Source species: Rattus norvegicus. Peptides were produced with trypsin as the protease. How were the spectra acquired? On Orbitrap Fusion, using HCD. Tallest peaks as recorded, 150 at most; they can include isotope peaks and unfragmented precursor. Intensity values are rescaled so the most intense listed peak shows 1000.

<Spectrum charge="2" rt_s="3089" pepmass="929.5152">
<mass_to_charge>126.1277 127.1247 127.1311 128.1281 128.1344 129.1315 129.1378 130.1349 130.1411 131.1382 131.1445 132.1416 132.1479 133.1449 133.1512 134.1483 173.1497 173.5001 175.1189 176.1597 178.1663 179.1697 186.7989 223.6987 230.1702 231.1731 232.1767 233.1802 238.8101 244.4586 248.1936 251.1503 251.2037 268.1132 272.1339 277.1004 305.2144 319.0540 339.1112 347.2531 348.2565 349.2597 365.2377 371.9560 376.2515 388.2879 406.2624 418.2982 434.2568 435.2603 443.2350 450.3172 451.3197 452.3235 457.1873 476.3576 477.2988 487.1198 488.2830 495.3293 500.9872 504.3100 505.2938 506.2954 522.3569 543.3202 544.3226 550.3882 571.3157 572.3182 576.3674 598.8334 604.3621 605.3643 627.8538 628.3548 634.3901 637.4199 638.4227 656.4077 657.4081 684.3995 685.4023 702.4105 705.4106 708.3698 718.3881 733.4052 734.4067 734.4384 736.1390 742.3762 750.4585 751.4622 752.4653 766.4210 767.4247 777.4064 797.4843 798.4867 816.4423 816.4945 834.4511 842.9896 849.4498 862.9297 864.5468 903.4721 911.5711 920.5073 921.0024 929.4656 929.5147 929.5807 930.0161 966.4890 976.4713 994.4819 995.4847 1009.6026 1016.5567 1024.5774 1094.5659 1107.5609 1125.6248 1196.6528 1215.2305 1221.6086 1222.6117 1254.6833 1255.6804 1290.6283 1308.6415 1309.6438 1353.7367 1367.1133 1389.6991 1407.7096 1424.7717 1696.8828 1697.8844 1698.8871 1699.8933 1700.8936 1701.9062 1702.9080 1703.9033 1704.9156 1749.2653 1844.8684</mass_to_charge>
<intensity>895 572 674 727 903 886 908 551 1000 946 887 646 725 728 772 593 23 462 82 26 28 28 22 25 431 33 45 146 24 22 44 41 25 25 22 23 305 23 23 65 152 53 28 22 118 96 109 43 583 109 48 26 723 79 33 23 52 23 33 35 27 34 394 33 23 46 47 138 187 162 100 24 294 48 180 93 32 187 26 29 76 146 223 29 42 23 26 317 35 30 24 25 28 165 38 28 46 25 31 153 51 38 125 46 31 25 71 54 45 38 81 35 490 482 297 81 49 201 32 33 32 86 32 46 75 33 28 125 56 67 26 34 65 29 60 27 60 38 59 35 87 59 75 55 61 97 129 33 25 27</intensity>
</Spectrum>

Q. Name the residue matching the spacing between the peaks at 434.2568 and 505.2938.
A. A difference of 71.0370 is observed; it matches alanine (A), residue mass 71.0371.

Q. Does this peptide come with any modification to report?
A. Yes. Modification entry: a TMTpro tag on the N-terminus, carbamidomethylation on C6 and a TMTpro tag on K11.

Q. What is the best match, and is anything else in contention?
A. (+304.21)-EAVETC(+57.02)INSVK(+304.21)
Confidence: 0.99

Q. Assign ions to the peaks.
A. reporter at 130.1411, reporter at 131.1382, reporter at 129.1378, reporter at 128.1344, reporter at 126.1277, reporter at 131.1445, reporter at 129.1315, reporter at 133.1512, reporter at 133.1449, reporter at 128.1281, reporter at 132.1479, y1 at 451.3197, reporter at 127.1311, reporter at 132.1416, reporter at 134.1483, b1 at 434.2568, reporter at 127.1247, reporter at 130.1349, p^2+ at 929.5147, b2 at 505.2938, b4 at 733.4052, cleaved tag at 305.2144, p^2+ iso1 at 930.0161, b3 at 604.3621, b6 at 994.4819, y3 at 637.4199, y4 at 751.4622, y2 at 550.3882, b8 at 1221.6086, b5 at 834.4511, a1 at 406.2624, b1 iso1 at 435.2603, a3 at 576.3674, y6 at 1024.5774, a6 at 966.4890, p-17^2+ at 921.0024, y1 iso1 at 452.3235, y7 at 1125.6248, y5 at 864.5468, b9 at 1308.6415, y9 at 1353.7367, b10-18 at 1389.6991, y10 at 1424.7717, b8 iso1 at 1222.6117, a2 at 477.2988, b5-18 at 816.4423, b6-18 at 976.4713, b3 iso1 at 605.3643, b7 at 1107.5609, a4 at 705.4106, y4 iso1 at 752.4653, p-18^2+ at 920.5073, b10 at 1407.7096, b4 iso1 at 734.4067, b9-18 at 1290.6283, b2 iso1 at 506.2954, b6 iso1 at 995.4847, y4-17 at 734.4384, b9 iso1 at 1309.6438, y3 iso1 at 638.4227